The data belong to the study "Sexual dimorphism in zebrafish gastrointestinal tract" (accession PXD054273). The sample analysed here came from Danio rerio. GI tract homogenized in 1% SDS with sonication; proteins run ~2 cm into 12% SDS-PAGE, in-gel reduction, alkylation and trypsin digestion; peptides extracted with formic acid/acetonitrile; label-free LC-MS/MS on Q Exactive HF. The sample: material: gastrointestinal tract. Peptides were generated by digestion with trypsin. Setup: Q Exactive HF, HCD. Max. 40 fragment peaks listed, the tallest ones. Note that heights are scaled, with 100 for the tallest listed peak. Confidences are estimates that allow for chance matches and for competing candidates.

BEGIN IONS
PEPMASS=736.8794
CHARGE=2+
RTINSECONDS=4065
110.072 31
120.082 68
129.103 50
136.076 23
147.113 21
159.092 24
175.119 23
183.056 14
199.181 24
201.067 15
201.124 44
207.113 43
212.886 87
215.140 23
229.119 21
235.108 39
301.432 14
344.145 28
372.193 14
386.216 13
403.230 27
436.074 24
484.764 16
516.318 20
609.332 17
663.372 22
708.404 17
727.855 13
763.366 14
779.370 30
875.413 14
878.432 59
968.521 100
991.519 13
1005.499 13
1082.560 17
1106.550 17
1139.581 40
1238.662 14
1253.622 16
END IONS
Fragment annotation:
ion	m/z
y1 +R	175.119
y5	609.332
y6 +V	708.404
y8 +PY	968.521
y8^2+	484.764
y9 +N	1082.560
y10 +G	1139.581
y11 +V	1238.662
b2 +SF	235.108
a2	207.113
imm F	120.082
imm Y	136.076
ID: SFVGNPYVSALYR, confident
PTMs: none
Chemical formula: C69H101N17O19
Theoretical neutral mass: 1471.7460 Da
Mass error: -1.2 ppm
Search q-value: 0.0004
Neutral mass: 1471.744 Da
Probable second peptide in the scan: LGEHNIDVLEGNEQFINAAK, 3+, precursor 737.70. Ions: y1 147.113, y4 403.230, y5 516.318, b7 779.370, b8 878.432, b9 991.519